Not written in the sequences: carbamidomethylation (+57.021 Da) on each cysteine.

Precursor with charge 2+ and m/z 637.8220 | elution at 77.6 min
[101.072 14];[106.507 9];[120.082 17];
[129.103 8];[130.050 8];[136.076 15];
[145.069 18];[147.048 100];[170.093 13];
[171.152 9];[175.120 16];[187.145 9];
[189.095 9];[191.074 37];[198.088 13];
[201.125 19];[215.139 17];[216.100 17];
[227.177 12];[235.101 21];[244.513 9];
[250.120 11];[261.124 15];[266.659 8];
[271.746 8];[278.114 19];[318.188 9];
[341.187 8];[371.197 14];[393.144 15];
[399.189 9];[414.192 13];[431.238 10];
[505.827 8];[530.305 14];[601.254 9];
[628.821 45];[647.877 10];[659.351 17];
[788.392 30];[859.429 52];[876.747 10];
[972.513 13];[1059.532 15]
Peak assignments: y1 +R 175.120 | y3 +QQ 431.238 | y4 +V 530.305 | y5 +E 659.351 | y6 +E 788.392 | y7 +A 859.429 | y8 +I 972.513 | b2 +QS 216.100 | b2-H2O 198.088 | b4-NH3 399.189 | a1 101.072 | precursor-H2O(2+) 628.821
Suggested sequence: QSSIAEEVQQR
Confidence: near certain, 99%
Modifications: none; Explained intensity: 33%; Bond coverage: 8 of 10; Source protein: Uncharacterized protein (AXG93_104s1000, A0A176WR11); Residues: 292-302; Organism: Marchantia polymorpha; Residues the ladder does not order: Q1-S2

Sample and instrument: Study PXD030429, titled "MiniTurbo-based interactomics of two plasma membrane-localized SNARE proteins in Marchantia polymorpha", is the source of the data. Material from Marchantia polymorpha was analysed. The proteins were cleaved with trypsin. Acquired on Q Exactive with HCD.